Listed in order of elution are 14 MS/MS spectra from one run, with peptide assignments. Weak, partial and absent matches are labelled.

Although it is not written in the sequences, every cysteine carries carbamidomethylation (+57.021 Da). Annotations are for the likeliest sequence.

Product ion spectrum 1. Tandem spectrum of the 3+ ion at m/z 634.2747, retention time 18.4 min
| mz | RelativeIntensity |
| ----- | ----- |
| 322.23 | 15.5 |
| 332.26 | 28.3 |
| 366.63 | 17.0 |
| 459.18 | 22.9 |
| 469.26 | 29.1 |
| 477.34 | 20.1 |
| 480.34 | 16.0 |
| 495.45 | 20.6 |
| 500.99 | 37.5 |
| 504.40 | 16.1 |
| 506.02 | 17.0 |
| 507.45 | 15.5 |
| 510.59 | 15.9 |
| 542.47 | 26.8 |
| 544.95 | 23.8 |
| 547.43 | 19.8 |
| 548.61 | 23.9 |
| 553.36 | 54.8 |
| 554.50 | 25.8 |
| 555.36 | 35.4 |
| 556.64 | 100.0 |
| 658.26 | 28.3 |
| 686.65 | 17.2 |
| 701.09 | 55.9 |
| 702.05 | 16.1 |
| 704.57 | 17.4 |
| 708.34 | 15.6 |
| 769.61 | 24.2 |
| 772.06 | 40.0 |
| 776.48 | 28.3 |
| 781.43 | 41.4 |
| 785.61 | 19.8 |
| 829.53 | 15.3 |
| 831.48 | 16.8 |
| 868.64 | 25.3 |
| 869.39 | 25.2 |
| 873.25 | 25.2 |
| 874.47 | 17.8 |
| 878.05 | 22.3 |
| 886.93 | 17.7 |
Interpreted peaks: no assignments
Peptide: no peptide assigned

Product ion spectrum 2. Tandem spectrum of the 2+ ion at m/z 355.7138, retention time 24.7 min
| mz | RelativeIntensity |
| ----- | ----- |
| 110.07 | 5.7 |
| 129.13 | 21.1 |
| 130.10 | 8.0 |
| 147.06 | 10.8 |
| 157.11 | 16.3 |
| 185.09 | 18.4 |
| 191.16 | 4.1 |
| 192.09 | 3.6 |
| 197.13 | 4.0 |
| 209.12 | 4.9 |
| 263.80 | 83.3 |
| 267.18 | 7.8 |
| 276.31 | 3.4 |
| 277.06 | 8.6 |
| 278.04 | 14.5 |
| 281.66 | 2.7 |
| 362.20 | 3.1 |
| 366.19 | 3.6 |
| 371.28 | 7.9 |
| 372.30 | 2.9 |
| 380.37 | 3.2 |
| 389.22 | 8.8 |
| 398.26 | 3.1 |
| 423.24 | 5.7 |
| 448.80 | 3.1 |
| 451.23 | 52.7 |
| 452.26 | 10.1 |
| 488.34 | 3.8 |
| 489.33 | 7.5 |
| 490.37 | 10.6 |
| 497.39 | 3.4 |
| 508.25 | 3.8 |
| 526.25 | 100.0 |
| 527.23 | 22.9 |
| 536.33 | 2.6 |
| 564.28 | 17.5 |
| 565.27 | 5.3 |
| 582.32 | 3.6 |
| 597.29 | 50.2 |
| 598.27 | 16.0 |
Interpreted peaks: no assignments
Peptide: not identified

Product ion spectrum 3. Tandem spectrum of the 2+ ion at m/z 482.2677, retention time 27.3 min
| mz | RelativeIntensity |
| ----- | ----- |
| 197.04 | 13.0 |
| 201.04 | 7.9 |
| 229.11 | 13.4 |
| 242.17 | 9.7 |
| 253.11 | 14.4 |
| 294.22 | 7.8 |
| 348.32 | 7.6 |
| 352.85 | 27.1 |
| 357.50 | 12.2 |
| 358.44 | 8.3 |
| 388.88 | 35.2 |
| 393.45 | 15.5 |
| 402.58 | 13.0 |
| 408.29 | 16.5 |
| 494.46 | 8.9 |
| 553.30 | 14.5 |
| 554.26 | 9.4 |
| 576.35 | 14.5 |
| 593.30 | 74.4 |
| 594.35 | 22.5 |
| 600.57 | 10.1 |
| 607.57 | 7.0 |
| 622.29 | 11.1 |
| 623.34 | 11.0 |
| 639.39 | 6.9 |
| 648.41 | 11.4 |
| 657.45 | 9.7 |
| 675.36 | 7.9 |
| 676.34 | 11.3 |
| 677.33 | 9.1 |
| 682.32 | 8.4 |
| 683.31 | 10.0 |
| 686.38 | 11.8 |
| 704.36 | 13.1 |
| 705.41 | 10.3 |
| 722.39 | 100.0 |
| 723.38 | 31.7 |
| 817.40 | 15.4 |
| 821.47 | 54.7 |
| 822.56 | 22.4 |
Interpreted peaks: y7 722.39, y7 13C 723.38, b9 817.40, y7-18 704.36, b3 242.17, y2-17 201.04
Peptide: AVAVFSNGAK [low, 40%]

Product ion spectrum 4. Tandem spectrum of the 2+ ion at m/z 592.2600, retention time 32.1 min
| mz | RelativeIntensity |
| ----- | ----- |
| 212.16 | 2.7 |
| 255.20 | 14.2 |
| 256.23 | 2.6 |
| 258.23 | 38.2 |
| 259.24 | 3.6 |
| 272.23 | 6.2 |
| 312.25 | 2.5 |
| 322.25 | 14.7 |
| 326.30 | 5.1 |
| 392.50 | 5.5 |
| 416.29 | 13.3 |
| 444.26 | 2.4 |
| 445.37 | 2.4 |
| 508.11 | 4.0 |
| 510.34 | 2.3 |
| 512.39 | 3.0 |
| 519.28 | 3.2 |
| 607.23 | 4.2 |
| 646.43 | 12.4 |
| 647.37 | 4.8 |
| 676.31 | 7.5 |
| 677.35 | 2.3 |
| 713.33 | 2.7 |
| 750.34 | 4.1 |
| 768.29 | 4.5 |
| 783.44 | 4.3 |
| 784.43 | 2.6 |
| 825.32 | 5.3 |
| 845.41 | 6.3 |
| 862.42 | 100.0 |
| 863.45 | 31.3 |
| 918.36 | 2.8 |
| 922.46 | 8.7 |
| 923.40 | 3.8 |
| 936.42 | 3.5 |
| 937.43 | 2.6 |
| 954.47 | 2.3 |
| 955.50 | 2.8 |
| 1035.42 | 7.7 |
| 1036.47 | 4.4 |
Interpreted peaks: b7 862.42, b7 13C 863.45, y2 322.25, b2-17 255.20, b5 676.31, b7-17 845.41, b2 272.23, y4 508.11, a4 519.28, b5 13C 677.35
Peptide: RDQFEADM(ox)R [very low, 30%]

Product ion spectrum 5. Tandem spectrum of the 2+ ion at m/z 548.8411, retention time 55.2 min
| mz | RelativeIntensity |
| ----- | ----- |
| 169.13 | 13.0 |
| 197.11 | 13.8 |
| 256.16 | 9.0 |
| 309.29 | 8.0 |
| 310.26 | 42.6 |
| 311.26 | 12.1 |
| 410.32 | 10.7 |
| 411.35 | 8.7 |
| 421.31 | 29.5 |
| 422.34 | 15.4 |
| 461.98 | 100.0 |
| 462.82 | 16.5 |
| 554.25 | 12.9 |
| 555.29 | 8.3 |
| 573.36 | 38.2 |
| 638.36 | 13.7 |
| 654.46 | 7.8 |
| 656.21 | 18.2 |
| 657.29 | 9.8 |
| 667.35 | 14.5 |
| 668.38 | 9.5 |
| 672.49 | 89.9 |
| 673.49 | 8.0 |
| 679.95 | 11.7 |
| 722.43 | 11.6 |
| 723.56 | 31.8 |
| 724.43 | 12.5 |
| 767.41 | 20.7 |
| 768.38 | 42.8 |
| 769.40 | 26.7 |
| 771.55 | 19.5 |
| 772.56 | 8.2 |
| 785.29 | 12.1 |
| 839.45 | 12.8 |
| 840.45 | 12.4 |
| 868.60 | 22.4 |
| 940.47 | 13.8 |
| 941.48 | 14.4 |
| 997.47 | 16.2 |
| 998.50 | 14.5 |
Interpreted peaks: no assignments
Peptide: not identified

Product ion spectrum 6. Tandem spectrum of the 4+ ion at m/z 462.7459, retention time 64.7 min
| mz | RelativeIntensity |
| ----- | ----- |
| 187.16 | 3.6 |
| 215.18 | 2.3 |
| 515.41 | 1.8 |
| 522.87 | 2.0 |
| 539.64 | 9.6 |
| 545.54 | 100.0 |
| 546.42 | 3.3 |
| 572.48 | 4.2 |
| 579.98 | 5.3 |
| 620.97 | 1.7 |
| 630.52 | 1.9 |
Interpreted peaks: no assignments
Peptide: no confident match

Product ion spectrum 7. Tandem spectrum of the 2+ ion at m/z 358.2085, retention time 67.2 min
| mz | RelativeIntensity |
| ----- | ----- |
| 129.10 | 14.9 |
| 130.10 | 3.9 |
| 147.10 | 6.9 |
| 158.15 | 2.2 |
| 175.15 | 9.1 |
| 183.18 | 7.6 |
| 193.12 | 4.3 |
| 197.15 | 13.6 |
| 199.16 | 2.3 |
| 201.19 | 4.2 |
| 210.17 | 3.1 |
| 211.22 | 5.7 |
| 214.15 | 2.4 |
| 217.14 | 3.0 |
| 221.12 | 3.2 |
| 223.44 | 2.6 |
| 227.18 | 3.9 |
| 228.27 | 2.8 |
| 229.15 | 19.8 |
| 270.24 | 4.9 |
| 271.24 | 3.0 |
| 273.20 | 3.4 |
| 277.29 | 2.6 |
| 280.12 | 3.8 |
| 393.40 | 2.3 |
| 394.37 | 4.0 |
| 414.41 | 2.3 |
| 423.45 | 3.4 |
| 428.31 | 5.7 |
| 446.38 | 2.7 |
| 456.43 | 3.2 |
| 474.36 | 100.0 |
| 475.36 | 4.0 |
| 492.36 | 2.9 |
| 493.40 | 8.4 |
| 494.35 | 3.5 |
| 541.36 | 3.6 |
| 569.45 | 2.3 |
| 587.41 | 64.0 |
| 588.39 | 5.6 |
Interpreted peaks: y4 474.36, y5 587.41, b2 129.10, y1 175.15, b5 428.31, y5 13C 588.39, y2-18 270.24, y4 13C 475.36, b6 541.36, a3 214.15, y5-18 569.45, y1-17 158.15
Peptide: GALDALR [medium, 65%]

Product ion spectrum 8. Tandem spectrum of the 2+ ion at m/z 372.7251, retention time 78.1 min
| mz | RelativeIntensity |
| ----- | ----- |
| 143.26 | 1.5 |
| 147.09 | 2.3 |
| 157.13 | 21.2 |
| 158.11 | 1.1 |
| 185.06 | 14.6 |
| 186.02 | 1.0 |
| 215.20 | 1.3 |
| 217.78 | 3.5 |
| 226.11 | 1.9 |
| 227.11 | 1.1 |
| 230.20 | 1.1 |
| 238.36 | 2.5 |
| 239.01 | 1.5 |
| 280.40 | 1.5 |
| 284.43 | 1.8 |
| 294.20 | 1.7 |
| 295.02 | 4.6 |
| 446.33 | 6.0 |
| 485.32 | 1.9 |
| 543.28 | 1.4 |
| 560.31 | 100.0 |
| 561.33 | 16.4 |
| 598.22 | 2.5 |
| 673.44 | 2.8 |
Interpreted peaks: no assignments
Peptide: no confident match

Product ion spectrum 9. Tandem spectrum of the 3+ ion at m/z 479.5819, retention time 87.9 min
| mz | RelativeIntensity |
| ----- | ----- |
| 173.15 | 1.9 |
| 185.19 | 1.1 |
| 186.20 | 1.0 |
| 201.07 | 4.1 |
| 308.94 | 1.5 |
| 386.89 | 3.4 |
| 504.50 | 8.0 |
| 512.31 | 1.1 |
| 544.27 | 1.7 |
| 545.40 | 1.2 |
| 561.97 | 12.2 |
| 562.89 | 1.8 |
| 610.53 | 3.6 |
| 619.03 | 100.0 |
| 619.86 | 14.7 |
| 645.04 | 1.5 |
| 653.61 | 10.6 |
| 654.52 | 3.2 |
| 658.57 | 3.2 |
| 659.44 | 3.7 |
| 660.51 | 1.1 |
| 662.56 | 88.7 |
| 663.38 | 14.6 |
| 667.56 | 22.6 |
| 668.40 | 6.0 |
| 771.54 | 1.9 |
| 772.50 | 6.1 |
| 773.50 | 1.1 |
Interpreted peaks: y9^2 619.03, y10^2 662.56, y8^2 561.97, y10-18^2 653.61, y7^2 504.50, b2 201.07
Peptide: LSNDVYEVWRR [fairly high, 95%]

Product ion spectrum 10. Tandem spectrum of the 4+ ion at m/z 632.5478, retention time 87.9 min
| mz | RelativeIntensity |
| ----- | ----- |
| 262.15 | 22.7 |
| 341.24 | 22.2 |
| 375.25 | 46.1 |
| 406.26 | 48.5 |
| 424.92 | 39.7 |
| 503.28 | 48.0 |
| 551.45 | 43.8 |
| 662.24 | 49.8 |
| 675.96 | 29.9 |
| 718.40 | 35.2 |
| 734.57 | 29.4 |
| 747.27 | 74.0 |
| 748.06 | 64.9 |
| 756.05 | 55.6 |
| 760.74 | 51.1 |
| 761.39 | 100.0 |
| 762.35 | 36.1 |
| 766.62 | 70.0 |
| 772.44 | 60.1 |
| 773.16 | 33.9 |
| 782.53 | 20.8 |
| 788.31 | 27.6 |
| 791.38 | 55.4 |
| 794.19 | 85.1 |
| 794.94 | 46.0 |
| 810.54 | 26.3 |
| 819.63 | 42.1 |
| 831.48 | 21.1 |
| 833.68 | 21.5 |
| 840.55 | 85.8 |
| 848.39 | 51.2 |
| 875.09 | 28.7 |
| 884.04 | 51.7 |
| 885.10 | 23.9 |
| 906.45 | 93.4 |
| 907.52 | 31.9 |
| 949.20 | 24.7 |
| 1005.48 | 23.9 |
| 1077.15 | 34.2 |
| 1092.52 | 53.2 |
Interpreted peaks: no assignments
Peptide: not identified

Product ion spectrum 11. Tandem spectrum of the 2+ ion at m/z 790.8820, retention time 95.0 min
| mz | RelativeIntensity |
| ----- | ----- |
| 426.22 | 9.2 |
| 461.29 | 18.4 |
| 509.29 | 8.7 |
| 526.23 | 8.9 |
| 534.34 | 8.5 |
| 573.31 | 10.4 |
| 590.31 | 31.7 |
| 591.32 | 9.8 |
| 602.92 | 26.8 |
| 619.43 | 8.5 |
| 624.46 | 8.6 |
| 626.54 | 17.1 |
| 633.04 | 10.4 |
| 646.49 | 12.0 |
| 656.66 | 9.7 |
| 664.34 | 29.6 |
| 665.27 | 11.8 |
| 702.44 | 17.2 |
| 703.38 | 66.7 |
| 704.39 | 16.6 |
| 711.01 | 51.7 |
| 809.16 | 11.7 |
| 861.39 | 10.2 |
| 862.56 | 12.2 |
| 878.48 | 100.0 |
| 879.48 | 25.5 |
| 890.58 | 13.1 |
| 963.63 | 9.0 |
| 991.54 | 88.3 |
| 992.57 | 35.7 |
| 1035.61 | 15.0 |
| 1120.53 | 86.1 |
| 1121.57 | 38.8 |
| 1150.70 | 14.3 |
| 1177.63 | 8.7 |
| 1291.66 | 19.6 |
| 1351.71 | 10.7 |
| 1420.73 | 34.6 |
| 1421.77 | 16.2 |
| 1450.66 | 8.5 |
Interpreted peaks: no assignments
Peptide: unknown

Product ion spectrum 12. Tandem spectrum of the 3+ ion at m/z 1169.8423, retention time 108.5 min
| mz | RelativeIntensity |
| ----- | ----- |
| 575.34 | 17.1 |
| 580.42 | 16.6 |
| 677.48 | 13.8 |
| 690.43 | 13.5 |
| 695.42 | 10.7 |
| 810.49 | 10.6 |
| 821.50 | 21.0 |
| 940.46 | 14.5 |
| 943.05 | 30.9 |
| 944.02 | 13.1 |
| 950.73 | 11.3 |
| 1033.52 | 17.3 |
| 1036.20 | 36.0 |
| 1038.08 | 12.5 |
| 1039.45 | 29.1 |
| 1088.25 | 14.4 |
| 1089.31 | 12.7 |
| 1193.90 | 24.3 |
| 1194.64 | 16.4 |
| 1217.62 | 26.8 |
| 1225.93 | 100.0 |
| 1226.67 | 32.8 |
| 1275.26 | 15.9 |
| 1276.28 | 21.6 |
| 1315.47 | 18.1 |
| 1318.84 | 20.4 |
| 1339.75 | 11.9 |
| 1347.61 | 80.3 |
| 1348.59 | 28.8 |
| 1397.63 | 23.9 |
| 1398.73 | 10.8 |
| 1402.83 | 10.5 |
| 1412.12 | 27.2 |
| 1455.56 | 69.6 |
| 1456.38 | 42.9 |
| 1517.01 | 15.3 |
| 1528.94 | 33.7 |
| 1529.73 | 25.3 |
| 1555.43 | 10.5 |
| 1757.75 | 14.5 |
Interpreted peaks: y22^2 1225.93, y25^2 1347.61, y27^2 1455.56, y28^2 1528.94, y10 1226.67, b10-18 1039.45, y26^2 1412.12, y12 1397.63, y7 821.50, y5 575.34, b28^2 1517.01, b9-18 940.46, y6 690.43, y12 13C 1398.73
Peptide: YGTEFSEGSVTPPASVKDEEGNEM(ox)EMDVIESK [medium, 80%]

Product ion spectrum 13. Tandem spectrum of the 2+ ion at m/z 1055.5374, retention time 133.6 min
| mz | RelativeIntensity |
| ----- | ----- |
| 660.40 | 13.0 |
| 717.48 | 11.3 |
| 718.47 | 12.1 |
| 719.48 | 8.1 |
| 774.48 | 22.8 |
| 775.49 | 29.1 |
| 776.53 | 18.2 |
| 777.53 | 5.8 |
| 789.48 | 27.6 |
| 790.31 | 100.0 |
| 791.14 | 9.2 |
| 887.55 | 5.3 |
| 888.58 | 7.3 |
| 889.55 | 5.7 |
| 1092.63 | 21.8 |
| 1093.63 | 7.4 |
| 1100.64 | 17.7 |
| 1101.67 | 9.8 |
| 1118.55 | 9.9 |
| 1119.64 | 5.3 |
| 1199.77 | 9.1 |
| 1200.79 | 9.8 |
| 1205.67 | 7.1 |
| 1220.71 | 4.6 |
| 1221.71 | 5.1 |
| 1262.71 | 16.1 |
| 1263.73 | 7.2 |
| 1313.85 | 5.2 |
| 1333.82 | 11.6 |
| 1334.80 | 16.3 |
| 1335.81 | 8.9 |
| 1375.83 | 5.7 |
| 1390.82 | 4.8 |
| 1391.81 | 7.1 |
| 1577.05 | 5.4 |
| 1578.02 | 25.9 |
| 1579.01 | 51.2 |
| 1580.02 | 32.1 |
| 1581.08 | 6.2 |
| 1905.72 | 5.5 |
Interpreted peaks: no assignments
Peptide: not identified

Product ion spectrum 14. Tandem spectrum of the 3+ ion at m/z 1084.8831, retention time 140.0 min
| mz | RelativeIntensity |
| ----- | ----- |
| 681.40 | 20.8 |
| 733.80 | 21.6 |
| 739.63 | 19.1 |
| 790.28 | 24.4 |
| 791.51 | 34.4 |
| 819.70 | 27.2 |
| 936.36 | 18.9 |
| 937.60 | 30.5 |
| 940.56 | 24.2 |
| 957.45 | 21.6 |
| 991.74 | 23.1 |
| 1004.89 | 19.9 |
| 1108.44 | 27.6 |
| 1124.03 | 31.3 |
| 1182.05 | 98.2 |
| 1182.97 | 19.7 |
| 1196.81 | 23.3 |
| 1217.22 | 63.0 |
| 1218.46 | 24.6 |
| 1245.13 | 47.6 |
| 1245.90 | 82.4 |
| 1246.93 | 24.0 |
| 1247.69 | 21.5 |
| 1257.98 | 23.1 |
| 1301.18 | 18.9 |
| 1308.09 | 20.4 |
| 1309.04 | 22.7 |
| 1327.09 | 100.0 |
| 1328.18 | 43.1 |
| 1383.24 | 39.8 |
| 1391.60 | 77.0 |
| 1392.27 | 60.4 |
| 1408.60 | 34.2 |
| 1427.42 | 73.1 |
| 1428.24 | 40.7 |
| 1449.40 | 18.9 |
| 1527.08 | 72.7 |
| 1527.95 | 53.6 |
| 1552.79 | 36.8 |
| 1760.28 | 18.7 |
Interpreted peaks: no assignments
Peptide: unassigned

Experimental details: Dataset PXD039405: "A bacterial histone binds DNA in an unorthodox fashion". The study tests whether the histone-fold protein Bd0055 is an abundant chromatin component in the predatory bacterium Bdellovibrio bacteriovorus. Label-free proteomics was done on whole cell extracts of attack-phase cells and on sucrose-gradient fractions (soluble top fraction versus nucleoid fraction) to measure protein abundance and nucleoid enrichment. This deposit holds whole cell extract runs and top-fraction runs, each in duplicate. Enzymatic digestion was performed using trypsin. Acquired with CID fragmentation. Fragment tolerance: 0.5 m/z.